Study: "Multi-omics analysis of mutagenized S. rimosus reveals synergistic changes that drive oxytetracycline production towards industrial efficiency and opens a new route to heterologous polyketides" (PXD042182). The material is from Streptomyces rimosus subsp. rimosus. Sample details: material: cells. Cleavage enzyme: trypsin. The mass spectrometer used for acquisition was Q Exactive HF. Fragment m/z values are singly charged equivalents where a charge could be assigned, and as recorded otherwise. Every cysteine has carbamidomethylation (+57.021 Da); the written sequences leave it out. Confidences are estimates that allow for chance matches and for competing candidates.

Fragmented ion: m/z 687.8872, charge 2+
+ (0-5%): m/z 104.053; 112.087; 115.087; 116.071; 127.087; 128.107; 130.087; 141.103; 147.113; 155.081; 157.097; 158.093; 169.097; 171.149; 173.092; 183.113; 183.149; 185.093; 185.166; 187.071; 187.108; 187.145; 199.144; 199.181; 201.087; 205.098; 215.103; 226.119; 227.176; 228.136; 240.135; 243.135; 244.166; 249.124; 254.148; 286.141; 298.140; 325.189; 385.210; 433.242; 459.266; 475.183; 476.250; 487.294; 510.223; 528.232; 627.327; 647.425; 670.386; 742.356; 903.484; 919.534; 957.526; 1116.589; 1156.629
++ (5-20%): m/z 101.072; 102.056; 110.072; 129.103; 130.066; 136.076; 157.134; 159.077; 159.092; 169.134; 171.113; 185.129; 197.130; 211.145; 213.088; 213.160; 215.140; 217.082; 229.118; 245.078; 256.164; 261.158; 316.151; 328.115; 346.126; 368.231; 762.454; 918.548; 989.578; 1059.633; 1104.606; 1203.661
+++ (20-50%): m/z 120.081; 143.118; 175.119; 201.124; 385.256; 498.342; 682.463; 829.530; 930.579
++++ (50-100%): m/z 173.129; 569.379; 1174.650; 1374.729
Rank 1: SIDETFLALPLR
Reliability: 0.99
PTMs: none
Formula: C63H103N15O19
Calculated monoisotopic mass: 1373.7555 Da
Backbone bonds with an ion: 9 of 11
From protein: Protease TldD (SRIMR7_32020, A0ABY3Z9K6)
Residues: 7-18
Taxon: Streptomyces rimosus
Measured neutral mass: 1373.760 Da
Order taken from the database: S1-I2, P10-L11
Peak annotations: 102.056 -> imm(E) | 112.087 -> imm(R-17) | 120.081 -> imm(F) | 157.134 -> int LA-28 | 158.093 -> y1-17 | 173.129 -> a2 | 175.119 -> y1 | 183.113 -> b2-18 | 183.149 -> int LP-28 | 185.129 -> int LA | 201.124 -> b2 | 211.145 -> int LP | 217.082 -> int DE-28 | 229.118 -> int ID | 245.078 -> int DE | 249.124 -> int TF | 298.140 -> b3-18 | 316.151 -> b3 | 328.115 -> int DET-18 | 346.126 -> int DET | 368.231 -> y3-17 | 385.256 -> y3 | 498.342 -> y4 | 528.232 -> b5-18 | 569.379 -> y5 | 682.463 -> y6 | 829.530 -> y7 | 930.579 -> y8 | 1174.650 -> y10